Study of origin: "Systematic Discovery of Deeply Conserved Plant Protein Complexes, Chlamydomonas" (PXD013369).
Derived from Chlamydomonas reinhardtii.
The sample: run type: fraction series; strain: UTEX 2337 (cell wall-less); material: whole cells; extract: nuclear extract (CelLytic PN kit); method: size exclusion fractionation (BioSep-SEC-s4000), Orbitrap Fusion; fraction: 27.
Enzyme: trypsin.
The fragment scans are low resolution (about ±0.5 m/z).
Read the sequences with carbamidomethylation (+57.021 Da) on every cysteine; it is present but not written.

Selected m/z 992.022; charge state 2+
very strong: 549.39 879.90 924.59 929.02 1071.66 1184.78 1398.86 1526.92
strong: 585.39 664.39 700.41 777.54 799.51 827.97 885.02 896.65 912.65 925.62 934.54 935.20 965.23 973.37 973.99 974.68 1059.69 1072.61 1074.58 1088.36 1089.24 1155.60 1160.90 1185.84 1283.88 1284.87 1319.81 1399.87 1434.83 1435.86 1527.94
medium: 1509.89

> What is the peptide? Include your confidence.
DVNKQDVLFFIDNIFR
Confidence in the match: 0.99

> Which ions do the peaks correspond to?
549.39,y4
585.39,b5
664.39,y5
700.41,b6
777.54,y6
799.51,b7
827.97,y13^2+
885.02,y14^2+
912.65,b8
924.59,y7
925.62,y7 13C
934.54,y15^2+
1059.69,b9
1071.66,y8
1072.61,y8 13C
1184.78,y9
1185.84,y9 13C
1283.88,y10
1284.87,y10 13C
1319.81,b11
1398.86,y11
1399.87,y11 13C
1434.83,b12
1435.86,b12 13C
1509.89,y12-NH3
1526.92,y12
1527.94,y12 13C

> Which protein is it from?
ATP synthase subunit beta, chloroplastic (atpB, P06541), residues 252 to 267 (not unique: other genes encoding it, 7).

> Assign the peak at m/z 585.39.
The ion b5 accounts for m/z 585.39: the first 5 residues (DVNKQ), charge 1+.

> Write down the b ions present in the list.
b5, b6, b7, b8, b9, b11 and b12.